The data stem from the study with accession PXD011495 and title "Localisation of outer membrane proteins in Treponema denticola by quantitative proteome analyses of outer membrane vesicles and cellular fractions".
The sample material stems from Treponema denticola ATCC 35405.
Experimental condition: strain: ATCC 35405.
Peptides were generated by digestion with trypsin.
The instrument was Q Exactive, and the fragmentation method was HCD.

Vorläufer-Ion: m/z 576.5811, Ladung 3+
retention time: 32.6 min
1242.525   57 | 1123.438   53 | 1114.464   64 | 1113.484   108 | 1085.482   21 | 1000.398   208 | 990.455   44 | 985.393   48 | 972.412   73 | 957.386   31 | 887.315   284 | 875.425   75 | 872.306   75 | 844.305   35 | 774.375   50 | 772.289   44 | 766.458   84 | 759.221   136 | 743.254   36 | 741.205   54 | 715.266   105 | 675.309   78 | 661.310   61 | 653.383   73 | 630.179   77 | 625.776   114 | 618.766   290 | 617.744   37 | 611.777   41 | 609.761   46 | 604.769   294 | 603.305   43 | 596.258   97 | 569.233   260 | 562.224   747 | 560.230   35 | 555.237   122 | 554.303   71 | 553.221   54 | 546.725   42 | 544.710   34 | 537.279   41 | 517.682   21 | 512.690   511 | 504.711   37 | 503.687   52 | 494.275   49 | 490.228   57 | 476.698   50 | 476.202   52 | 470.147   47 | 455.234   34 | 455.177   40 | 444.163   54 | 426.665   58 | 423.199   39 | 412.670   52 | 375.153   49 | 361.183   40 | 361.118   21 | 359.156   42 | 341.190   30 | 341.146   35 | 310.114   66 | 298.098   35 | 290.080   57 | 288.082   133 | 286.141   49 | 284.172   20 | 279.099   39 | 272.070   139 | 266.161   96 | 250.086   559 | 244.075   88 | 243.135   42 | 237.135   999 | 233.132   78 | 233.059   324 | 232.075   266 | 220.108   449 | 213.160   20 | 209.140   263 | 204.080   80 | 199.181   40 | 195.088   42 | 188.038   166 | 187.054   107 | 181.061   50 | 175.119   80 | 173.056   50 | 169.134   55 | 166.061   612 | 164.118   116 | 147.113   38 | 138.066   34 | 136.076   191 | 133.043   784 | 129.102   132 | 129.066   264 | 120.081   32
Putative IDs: {"VHKEC(cam)C(cam)HGDLLEC(cam)A": "99%"}
PTMs: carbamidomethylation on C5, carbamidomethylation on C6 and carbamidomethylation on C13 | Intensity explained: 38% | Backbone bonds with an ion: 9 of 13 | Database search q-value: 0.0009 | From protein: Albumin (ALB, P02769) | Peptide ends: one end was not made by the enzyme
Ions assigned:
| m/z | ion |
|---|---|
| 250.09 | y_2 |
| 455.18 | y_11^3 |
| 237.14 | b_2 |
| 494.28 | b_4 |
| 476.20 | b_7^2 |
| 504.71 | b_8^2 |
| 1123.44 | b_9 |
| 562.22 | b_9^2 |
| 618.77 | b_10^2 |
| 675.31 | b_11^2 |
| 232.08 | y_2-H2O |
| 361.12 | y_3-H2O |
| 553.22 | b_9-H2O^2 |
| 609.76 | b_10-H2O^2 |
| 209.14 | a_2 |
| 286.14 | internal-GDL |
| 310.11 | internal-HGD |
| 423.20 | internal-HGDL |
| 470.15 | internal-C(cam)HGD |
| 555.24 | internal-HKEC(cam) |
| 133.04 | immonium C(cam) |